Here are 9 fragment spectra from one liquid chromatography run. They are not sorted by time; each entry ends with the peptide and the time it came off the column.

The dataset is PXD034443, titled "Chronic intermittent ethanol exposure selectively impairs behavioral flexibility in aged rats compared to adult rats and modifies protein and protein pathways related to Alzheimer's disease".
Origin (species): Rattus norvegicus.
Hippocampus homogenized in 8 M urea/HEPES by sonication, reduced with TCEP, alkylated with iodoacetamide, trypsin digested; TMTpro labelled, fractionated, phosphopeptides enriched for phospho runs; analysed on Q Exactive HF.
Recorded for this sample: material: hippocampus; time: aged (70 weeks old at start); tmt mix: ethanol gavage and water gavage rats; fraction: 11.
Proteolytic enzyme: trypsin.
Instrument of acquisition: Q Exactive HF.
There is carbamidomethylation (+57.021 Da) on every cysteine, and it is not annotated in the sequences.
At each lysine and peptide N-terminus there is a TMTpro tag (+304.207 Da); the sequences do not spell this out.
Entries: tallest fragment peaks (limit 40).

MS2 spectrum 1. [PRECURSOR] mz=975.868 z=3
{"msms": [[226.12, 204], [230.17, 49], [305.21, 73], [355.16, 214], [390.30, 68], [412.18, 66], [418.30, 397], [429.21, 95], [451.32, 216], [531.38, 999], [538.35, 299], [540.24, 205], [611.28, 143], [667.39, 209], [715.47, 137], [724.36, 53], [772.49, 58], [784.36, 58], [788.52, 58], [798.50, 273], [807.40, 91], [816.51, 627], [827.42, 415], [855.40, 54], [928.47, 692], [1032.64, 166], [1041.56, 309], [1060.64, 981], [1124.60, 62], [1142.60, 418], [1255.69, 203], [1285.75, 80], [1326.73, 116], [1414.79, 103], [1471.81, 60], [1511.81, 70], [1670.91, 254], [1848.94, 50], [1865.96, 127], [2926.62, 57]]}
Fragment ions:
mz,ion
451.32,y1 +K
538.35,y2 +S
667.39,y3 +E
827.42,y4 +C
928.47,y5 +T
1041.56,y6 +L
1142.60,y7 +T
1255.69,y8 +L
1326.73,y9 +A
1511.81,y11 +GQ
1865.96,y14 +PQE
418.30,b1 +I
531.38,b2 +I
715.47,b4 +PS
816.51,b5 +T
1060.64,b7 +PF
1285.75,b9 +PQ
1414.79,b10 +E
1471.81,b11 +G
1670.91,b13 +QA
1124.60,y7-H2O
1848.94,y14-NH3
798.50,b5-H2O
390.30,a1
788.52,a5
1032.64,a7
226.12,int PQ
355.16,int PQE
412.18,int PQEG
540.24,int PQEGQ
611.28,int PQEGQA
305.21,intact tag
Top candidate: IIPSTPFPQEGQALTLTCESK [confident]
RT (min): 89.5

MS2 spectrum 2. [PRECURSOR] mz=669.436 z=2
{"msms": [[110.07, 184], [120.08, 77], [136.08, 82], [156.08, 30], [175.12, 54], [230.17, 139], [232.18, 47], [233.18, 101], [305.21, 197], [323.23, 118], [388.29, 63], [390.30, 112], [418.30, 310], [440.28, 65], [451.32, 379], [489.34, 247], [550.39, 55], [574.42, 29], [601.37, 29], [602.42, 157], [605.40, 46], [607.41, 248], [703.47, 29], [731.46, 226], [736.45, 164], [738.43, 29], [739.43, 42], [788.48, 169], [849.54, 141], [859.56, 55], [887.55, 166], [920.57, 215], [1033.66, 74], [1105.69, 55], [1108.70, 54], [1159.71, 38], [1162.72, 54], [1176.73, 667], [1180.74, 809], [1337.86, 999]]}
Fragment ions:
mz,ion
451.32,y1 +K
550.39,y2 +V
607.41,y3 +G
736.45,y4 +E
849.54,y5 +L
920.57,y6 +A
418.30,b1 +L
489.34,b2 +A
602.42,b3 +L
731.46,b4 +E
788.48,b5 +G
887.55,b6 +V
390.30,a1
574.42,a3
703.47,a4
859.56,a6
1337.86,p
305.21,intact tag
Top candidate: LALEGVK [confident]
RT (min): 63.8

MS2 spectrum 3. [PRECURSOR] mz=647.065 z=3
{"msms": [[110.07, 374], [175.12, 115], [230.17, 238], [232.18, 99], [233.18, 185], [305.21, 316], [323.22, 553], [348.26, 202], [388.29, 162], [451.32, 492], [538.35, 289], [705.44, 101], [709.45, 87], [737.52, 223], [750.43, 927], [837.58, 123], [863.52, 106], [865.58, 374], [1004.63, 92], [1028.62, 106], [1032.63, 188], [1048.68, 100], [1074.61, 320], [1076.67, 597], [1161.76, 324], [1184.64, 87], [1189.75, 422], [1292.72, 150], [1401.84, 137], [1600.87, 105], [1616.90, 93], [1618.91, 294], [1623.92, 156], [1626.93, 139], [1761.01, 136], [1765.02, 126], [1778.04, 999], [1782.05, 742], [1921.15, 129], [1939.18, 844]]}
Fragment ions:
mz,ion
451.32,y1 +K
538.35,y2 +S
750.43,y4 +PD
863.52,y5 +L
1074.61,y7 +PN
737.52,b1 +K
865.58,b2 +Q
1076.67,b4 +PN
1189.75,b5 +L
1401.84,b7 +PD
837.58,a2
1048.68,a4
1161.76,a5
1939.18,p
305.21,intact tag
Top candidate: KQPNLPDSK [confident]
RT (min): 39.6

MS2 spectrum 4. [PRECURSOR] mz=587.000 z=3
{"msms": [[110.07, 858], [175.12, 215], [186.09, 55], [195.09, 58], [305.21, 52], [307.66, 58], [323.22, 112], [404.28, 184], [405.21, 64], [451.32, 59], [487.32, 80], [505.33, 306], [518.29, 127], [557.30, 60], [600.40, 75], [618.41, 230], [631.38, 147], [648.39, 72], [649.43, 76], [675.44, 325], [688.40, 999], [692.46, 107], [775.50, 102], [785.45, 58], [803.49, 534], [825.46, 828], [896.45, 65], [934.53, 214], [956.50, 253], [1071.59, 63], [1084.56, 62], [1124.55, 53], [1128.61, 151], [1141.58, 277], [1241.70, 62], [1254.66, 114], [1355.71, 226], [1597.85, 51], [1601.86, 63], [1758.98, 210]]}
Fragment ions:
mz,ion
175.12,y1 +R
405.21,y3 +TE
518.29,y4 +L
631.38,y5 +L
688.40,y6 +G
825.46,y7 +H
956.50,y8 +M
1084.56,y9 +Q
1141.58,y10 +G
1254.66,y11 +L
1355.71,y12 +T
404.28,b1 +V
505.33,b2 +T
618.41,b3 +L
675.44,b4 +G
803.49,b5 +Q
934.53,b6 +M
1071.59,b7 +H
1128.61,b8 +G
1241.70,b9 +L
1124.55,y10-NH3
487.32,b2-H2O
600.40,b3-H2O
775.50,a5
1758.98,p
186.09,int GQ
195.09,int HG
110.07,imm(H)
305.21,intact tag
Top candidate: VTLGQMHGLLTER [confident]
RT (min): 62.8

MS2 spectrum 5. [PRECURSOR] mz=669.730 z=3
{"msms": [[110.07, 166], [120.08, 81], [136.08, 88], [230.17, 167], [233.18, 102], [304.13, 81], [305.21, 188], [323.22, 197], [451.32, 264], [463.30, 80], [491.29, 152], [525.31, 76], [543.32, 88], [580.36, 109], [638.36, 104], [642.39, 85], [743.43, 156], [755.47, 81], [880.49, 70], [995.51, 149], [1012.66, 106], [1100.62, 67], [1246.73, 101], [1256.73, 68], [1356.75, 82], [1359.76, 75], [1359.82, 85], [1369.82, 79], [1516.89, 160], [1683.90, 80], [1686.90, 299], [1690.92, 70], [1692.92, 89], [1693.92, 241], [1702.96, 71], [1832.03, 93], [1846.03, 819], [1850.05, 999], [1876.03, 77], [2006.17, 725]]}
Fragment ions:
mz,ion
451.32,y1 +K
1012.66,y3 +EK
1256.73,y5 +ED
1369.82,y6 +L
1516.89,y7 +F
491.29,b1 +W
638.36,b2 +F
880.49,b4 +LE
995.51,b5 +D
463.30,a1
120.08,imm(F)
305.21,intact tag
Top candidate: WFLEDEKK [confident]
RT (min): 66.2

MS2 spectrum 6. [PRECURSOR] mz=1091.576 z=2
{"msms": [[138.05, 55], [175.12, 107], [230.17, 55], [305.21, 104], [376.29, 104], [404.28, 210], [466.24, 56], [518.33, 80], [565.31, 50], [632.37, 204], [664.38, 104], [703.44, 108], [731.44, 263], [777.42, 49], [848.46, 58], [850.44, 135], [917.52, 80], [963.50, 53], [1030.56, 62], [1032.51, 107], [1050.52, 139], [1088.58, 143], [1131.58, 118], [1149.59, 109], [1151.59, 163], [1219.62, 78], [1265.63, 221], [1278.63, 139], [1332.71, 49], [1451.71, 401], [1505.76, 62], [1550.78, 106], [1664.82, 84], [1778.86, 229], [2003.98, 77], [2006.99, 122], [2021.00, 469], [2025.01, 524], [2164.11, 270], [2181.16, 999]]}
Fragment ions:
mz,ion
175.12,y1 +R
466.24,y3 +YQ
565.31,y4 +V
664.38,y5 +V
850.44,y7 +GE
1151.59,y10 +GMI
1265.63,y11 +N
1451.71,y12 +W
1550.78,y13 +V
1664.82,y14 +N
1778.86,y15 +N
404.28,b1 +V
518.33,b2 +N
632.37,b3 +N
731.44,b4 +V
917.52,b5 +W
1088.58,b7 +NG
1219.62,b8 +M
1332.71,b9 +I
376.29,a1
703.44,a4
305.21,intact tag
Top candidate: VNNVWNGMIGEVVYQR [confident]
RT (min): 88.7

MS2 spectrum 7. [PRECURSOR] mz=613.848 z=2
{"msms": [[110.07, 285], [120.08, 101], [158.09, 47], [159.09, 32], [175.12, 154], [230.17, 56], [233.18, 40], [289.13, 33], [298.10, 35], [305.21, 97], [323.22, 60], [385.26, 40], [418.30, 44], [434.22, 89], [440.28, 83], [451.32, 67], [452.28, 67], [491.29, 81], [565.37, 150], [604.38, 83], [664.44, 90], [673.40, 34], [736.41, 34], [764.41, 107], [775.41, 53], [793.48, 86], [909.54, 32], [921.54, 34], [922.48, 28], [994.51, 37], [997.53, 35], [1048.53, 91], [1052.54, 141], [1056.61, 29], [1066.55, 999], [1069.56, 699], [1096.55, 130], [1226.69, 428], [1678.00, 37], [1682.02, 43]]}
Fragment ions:
mz,ion
175.12,y1 +R
434.22,y3 +QM
775.41,y6 +LVE
452.28,b1 +F
565.37,b2 +L
664.44,b3 +V
793.48,b4 +E
921.54,b5 +Q
158.09,y1-NH3
289.13,y2-NH3
1226.69,p
120.08,imm(F)
305.21,intact tag
Top candidate: FLVEQMR [confident]
RT (min): 63.1

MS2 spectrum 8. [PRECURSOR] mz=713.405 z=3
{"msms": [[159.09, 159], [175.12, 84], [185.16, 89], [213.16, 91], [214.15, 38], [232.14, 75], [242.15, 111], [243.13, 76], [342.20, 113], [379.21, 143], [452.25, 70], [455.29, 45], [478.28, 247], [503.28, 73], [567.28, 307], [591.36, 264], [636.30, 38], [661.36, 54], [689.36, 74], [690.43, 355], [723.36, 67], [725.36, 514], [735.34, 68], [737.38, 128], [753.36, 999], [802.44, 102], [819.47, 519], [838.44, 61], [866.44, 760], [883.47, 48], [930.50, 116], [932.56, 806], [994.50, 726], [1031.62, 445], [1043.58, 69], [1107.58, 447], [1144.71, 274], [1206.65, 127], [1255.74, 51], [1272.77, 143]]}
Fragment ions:
mz,ion
175.12,y1 +R
232.14,y2 +G
379.21,y3 +F
478.28,y4 +V
591.36,y5 +L
690.43,y6 +V
819.47,y7 +E
932.56,y8 +L
1031.62,y9 +V
1144.71,y10 +L
1272.77,y11 +Q
452.25,b1 +M[Oxidation]
567.28,b2 +D
753.36,b3 +W
866.44,b4 +L
994.50,b5 +Q
1107.58,b6 +L
1206.65,b7 +V
802.44,y7-NH3
1255.74,y11-NH3
503.28,b2-CH4SO
689.36,b3-CH4SO
735.34,b3-H2O
930.50,b5-CH4SO
1043.58,b6-CH4SO
725.36,a3
838.44,a4
185.16,int LV-CO
213.16,int LV
214.15,int LQ-CO
242.15,int LQ
243.13,int LE
342.20,int VLE
455.29,int LVLE
159.09,imm(W)
Top candidate: M[Oxidation]DWLQLVLEVLVFGR [confident]
RT (min): 108.9

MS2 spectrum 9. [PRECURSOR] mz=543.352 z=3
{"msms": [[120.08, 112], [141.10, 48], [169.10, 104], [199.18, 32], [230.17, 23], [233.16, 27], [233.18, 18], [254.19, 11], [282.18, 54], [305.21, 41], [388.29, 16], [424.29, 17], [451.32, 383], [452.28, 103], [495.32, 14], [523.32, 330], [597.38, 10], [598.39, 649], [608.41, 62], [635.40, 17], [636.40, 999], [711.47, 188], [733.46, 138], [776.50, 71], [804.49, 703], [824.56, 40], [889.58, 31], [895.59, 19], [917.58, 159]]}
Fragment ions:
mz,ion
451.32,y1 +K
598.39,y2 +F
711.47,y3 +L
824.56,y4 +L
895.59,y5 +A
452.28,b1 +F
523.32,b2 +A
636.40,b3 +L
733.46,b4 +P
804.49,b5 +A
917.58,b6 +L
424.29,a1
495.32,a2
608.41,a3
776.50,a5
889.58,a6
141.10,int PA-CO
169.10,int PA
282.18,int ALP
120.08,imm(F)
305.21,intact tag
Top candidate: FALPALLFK [confident]
RT (min): 100.9